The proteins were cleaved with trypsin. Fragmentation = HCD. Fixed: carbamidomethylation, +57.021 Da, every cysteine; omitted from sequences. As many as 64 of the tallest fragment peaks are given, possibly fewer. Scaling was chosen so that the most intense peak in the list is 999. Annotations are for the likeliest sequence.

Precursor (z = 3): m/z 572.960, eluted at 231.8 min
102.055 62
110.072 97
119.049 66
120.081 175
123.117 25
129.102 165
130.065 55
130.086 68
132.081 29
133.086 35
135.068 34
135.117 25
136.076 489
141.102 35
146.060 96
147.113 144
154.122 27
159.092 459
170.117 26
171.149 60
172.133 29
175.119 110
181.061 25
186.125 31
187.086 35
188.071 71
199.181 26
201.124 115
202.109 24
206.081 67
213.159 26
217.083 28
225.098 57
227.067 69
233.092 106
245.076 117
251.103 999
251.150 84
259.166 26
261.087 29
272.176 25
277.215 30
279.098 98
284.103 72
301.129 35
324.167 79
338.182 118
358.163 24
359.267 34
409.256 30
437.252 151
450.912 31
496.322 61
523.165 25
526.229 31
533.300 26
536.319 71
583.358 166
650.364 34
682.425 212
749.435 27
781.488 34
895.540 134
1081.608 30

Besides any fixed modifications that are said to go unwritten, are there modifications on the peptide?
Nope.

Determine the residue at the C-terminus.
That is lysine (K).

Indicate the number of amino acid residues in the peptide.
It has 14 residues.

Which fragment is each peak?
251.103 = a2; 136.076 = imm(Y); 159.092 = imm(W); 682.425 = y6; 583.358 = y5; 129.102 = y1-H2O; 437.252 = int(VSHL); 147.113 = y1; 895.540 = y8; 338.182 = int(SHL); 245.076 = int(ED); 279.098 = b2; 110.072 = imm(H); 251.150 = int(HL); 324.167 = int(VSH); 227.067 = int(ED-H2O); 130.086 = y1-NH3; 102.055 = imm(E); 496.322 = y4; 225.098 = int(SH); 301.129 = int(WN); 781.488 = y7; 359.267 = y3; 1081.608 = y9; 261.087 = b2-H2O; 217.083 = int(ED-CO); 213.159 = int(LV); 523.165 = b4; 358.163 = int(EDL)

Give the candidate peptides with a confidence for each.
  DYEDLWNVVSHLVK - 99%